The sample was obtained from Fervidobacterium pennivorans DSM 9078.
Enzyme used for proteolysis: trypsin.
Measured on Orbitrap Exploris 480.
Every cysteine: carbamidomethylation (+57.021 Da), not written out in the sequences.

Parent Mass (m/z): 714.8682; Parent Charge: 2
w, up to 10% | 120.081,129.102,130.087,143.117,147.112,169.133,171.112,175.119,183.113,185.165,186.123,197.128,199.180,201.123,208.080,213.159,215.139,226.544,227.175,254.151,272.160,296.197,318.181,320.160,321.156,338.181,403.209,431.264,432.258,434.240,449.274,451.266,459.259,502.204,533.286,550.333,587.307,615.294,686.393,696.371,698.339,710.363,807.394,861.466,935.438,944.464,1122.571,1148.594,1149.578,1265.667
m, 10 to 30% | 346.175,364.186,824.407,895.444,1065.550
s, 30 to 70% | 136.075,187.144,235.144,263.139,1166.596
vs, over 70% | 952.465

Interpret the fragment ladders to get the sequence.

The precursor m/z of 714.8682 at charge 2+ translates to a neutral mass of 1427.722 Da.

Reading from the C-terminal end, the y series starts at water plus a proton (19.018):
y1 175.119: +156.101 = R
y2 338.181: +163.062 = Y
y3 451.266: +113.085 = L/I
y4 550.333: +99.067 = V
y5 710.363: +160.030 = C(+57.02)
y6 824.407: +114.044 = N
y7 895.444: +71.037 = A
y8 952.465: +57.021 = G
y9 1065.550: +113.085 = L/I
y10 1166.596: +101.046 = T
y11 1265.667: +99.071 = V
How far from the last y ion to MH+? 163.06 = Y

b series | from N-terminus | start H+ (1.007):
b2 263.139: +262.132 = perhaps V + Y (order unknown)
b3 364.186: +101.047 = T

The peptide that matches is YVTIGANCVIYR, with a calculated mass of 1427.723 Da. The masses do not tell L from I, so that choice is not read from the ladders.

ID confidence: confident, 99%
Assigned peaks:
* 136.08 = immonium Y
* 143.12 = internal IG-CO
* 171.11 = internal IG
* 175.12 = y1
* 183.11 = internal VT-H2O
* 185.17 = internal VI-CO
* 187.14 = internal TI-CO
* 197.13 = internal TI-H2O
* 201.12 = internal VT
* 213.16 = internal VI
* 215.14 = internal TI
* 235.14 = a2
* 254.15 = internal TIG-H2O
* 263.14 = b2
* 272.16 = internal TIG
* 321.16 = y2-NH3
* 338.18 = y2
* 346.18 = b3-H2O
* 364.19 = b3
* 434.24 = y3-NH3
* 451.27 = y3
* 459.26 = b4-H2O
* 550.33 = y4
* 710.36 = y5
* 824.41 = y6
* 895.44 = y7
* 935.44 = y8-NH3
* 952.47 = y8
* 1065.55 = y9
* 1148.59 = y10-H2O
* 1149.58 = y10-NH3
* 1166.60 = y10
* 1265.67 = y11